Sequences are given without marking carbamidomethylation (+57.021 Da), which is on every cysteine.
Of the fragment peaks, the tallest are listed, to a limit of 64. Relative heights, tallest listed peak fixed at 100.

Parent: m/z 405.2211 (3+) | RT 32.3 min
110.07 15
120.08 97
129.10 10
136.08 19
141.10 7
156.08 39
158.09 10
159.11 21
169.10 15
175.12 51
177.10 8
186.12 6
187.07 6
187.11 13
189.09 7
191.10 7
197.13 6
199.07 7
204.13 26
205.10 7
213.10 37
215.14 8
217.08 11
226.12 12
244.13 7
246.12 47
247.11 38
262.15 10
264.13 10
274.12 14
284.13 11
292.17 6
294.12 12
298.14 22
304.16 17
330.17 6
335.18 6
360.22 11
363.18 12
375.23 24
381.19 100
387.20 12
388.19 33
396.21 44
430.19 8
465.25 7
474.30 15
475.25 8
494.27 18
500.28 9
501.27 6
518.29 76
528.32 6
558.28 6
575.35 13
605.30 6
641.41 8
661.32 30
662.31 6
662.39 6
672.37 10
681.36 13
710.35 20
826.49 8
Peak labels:
129.10  y1-18
528.32  y4
641.41  y5
826.49  y7
First choice: MANAGQLQRPK
Confidence in the match: 75%
Neutral mass: 1212.641 Da

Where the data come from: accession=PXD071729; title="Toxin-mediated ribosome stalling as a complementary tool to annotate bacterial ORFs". The analysed material came from Mycobacterium tuberculosis H37Rv. Digestion protease: trypsin. The instrument used was Orbitrap Eclipse.